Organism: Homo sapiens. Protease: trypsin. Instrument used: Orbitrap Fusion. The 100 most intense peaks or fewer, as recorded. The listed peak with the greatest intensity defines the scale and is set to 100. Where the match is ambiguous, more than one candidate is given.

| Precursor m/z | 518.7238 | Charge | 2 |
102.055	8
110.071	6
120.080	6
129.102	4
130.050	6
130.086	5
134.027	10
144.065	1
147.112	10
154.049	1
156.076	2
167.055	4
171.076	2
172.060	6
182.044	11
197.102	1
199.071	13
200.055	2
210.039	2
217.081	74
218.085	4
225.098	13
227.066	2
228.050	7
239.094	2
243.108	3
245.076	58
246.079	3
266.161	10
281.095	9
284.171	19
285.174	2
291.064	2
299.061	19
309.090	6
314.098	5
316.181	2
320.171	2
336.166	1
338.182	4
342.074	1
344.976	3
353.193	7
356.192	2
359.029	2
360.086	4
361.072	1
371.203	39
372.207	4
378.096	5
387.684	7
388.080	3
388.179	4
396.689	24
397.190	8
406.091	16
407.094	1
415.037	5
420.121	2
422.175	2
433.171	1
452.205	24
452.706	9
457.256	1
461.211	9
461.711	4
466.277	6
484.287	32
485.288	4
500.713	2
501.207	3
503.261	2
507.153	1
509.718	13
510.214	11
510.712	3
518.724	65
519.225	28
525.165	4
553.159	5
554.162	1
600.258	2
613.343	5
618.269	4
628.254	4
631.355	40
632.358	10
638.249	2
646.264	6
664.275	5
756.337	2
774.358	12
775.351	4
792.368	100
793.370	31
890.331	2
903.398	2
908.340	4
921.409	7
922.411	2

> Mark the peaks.
m/z 147.112: y1
m/z 284.171: y2
m/z 371.203: y3
m/z 484.287: y4
m/z 631.355: y5
m/z 316.181: y5(2+)
m/z 792.368: y6
m/z 396.689: y6(2+)
m/z 921.409: y7
m/z 461.211: y7(2+)
m/z 245.076: b2
m/z 406.091: b3
m/z 553.159: b4
m/z 890.331: b7
m/z 129.102: y1-H2O
m/z 130.086: y1-NH3
m/z 266.161: y2-H2O
m/z 353.193: y3-H2O
m/z 466.277: y4-H2O
m/z 613.343: y5-H2O
m/z 774.358: y6-H2O
m/z 387.684: y6-H2O(2+)
m/z 388.179: y6-NH3(2+)
m/z 903.398: y7-H2O
m/z 452.205: y7-H2O(2+)
m/z 227.066: b2-H2O
m/z 228.050: b2-NH3
m/z 388.080: b3-H2O
m/z 217.081: a2
m/z 378.096: a3
m/z 525.165: a4
m/z 509.718: precursor-H2O(2+)
m/z 518.724: precursor(2+)
m/z 197.102: internal SH-CO
m/z 225.098: internal SH
m/z 281.095: internal C[Carboxymethyl]F-CO
m/z 291.064: internal EC[Carboxymethyl]
m/z 309.090: internal C[Carboxymethyl]F
m/z 320.171: internal LSH-H2O
m/z 338.182: internal LSH
m/z 422.175: internal C[Carboxymethyl]FL
m/z 102.055: imm E
m/z 110.071: imm H
m/z 120.080: imm F
m/z 218.085: a2 isotope
m/z 246.079: b2 isotope
m/z 285.174: y2 isotope
m/z 372.207: y3 isotope
m/z 397.190: y6(2+) isotope
m/z 407.094: b3 isotope
m/z 452.706: y7-H2O(2+) isotope
m/z 461.711: y7(2+) isotope
m/z 485.288: y4 isotope
m/z 510.214: precursor-H2O(2+) isotope
m/z 510.712: precursor-H2O(2+) 2nd isotope
m/z 519.225: precursor(2+) isotope
m/z 554.162: b4 isotope
m/z 632.358: y5 isotope
m/z 793.370: y6 isotope
m/z 922.411: y7 isotope

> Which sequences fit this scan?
{"N[Deamidated]EC[Carboxymethyl]FLSHK": 0.99}

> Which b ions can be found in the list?
b2, b3, b4 and b7.

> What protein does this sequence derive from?
Albumin (ALB, P02769, Bos taurus), residues 123 to 130.

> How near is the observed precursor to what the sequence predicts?
Using the theoretical m/z of 518.7238, one obtains an error of -0.1 ppm.

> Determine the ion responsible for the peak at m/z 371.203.
At m/z 371.203 the ion is y3, which denotes the last 3 residues (SHK), charge 1+.